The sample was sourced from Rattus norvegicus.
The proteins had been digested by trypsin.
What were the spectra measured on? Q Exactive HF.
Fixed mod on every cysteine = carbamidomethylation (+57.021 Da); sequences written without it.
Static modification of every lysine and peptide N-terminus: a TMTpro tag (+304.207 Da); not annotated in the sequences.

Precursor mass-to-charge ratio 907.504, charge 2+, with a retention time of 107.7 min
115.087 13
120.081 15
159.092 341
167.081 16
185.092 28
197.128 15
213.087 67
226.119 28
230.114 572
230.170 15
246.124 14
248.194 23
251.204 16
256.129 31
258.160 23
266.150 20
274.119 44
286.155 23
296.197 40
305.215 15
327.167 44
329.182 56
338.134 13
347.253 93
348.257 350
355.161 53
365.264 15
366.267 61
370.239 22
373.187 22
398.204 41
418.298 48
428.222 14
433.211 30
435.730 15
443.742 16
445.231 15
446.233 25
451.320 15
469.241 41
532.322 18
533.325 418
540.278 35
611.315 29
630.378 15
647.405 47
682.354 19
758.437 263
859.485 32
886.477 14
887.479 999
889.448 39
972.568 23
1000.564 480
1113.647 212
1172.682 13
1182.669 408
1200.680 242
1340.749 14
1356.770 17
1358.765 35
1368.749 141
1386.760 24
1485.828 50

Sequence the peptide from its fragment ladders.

Given a precursor m/z of 907.504 and a charge of 2+, the neutral mass equals 1812.993 Da.

b series, reading in from the N-terminus, initial value a proton (1.007):
b1 418.298: +417.291 = L/I with the terminal +304.21
b2 533.325: +115.027 = D
b3 630.378: +97.053 = P
b4 758.437: +128.059 = Q
b5 887.479: +129.042 = E
b6 1000.564: +113.085 = L/I
b7 1113.647: +113.083 = L/I
b8 1200.680: +87.033 = S
b9 1386.760: +186.080 = W
b10 1485.828: +99.068 = V
From: last b ion; to: whole peptide (MH+ - H2O); difference: 310.16 = residues not identified by this step

What the steps support is LDPQELLSWV<gap 310.16>; they leave the rest open. Leu and Ile weigh the same, so both are written L.

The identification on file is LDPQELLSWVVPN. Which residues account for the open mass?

310.16 Da is VPN, whose residues add up to 310.164.
Calculated mass 1812.995 Da; observed 1812.993 Da.

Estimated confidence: 99%
Interpreted peaks: y2+ 230.114, y3+ 329.182, b1+ 418.298, b2+ 533.325, b3+ 630.378, b4+ 758.437, b5+ 887.479, b6+ 1000.564, b7+ 1113.647, b8+ 1200.680, b9+ 1386.760, b10+ 1485.828, y2-NH3+ 213.087, b8-H2O+ 1182.669, b9-H2O+ 1368.749, a5+ 859.485, a6+ 972.568, a8+ 1172.682, a9+ 1358.765, internal VP 197.128, internal PQ 226.119, internal SW-CO 246.124, internal WV-CO 258.160, internal SW 274.119, internal WV 286.155, internal VVP 296.197, internal PQE 355.161, internal SWV 373.187, W immonium 159.092, tag ion 305.215